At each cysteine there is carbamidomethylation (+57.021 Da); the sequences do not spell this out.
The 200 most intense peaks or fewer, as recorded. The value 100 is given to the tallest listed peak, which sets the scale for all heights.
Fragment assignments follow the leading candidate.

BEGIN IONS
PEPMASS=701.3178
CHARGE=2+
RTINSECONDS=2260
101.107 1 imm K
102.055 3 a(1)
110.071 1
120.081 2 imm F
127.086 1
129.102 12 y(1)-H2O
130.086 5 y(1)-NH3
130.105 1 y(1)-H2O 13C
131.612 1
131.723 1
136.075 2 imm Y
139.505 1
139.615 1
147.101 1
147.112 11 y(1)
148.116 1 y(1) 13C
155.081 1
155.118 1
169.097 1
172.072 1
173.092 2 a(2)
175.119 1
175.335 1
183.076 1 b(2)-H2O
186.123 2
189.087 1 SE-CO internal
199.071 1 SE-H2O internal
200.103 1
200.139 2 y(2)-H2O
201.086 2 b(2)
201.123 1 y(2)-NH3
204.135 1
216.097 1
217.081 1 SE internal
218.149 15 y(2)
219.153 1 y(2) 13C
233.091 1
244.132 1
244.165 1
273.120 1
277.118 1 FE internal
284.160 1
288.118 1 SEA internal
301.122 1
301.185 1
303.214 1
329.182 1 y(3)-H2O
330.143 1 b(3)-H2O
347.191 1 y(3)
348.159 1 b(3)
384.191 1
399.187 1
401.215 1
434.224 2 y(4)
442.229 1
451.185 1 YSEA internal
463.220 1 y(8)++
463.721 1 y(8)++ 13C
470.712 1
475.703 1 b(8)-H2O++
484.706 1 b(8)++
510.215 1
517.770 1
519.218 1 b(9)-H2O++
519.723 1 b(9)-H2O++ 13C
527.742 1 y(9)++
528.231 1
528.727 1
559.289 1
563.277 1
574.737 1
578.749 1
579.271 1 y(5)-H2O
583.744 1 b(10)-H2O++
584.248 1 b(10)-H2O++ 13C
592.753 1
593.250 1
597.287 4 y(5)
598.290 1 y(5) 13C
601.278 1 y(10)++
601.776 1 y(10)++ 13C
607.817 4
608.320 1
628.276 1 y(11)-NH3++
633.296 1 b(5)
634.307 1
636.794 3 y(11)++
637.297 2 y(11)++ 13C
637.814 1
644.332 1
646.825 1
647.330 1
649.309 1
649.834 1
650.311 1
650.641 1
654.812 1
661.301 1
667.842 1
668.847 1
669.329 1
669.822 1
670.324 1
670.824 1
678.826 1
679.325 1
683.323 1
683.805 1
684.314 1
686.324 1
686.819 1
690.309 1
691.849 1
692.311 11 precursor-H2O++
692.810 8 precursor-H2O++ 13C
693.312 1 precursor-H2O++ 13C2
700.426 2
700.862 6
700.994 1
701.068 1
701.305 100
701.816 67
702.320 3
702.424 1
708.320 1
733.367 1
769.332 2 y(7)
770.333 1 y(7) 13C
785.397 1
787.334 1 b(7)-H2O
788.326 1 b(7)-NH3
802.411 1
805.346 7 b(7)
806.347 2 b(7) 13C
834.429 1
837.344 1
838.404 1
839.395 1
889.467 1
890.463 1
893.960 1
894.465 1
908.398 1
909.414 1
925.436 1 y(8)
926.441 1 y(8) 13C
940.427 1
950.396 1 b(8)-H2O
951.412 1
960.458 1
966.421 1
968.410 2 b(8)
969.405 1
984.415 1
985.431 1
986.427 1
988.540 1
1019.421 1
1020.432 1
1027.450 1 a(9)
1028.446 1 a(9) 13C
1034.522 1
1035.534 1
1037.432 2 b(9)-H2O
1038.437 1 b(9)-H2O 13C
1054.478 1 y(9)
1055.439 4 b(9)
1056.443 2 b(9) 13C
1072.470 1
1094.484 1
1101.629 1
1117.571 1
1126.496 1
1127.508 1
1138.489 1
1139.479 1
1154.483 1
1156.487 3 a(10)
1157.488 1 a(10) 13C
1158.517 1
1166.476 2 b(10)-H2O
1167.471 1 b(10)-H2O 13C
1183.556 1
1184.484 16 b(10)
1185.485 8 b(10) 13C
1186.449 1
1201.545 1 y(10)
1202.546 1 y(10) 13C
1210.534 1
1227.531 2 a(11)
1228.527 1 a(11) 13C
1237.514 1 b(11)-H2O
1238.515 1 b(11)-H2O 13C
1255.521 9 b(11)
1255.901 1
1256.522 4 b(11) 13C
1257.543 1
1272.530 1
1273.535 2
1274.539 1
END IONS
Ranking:
  EAFERGDYSEAK: 99%
Monoisotopic mass: 1400.6208 Da
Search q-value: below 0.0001
Residues whose order the peaks leave open: G6-D7

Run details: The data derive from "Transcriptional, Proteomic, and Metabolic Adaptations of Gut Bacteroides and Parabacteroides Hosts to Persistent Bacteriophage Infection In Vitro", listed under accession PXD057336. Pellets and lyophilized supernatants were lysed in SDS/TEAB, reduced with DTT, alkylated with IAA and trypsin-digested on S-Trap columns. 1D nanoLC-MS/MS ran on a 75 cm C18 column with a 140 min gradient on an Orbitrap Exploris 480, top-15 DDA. Protein cleavage by trypsin. The fragmentation method was HCD, and the measurements were made on Orbitrap Exploris 480.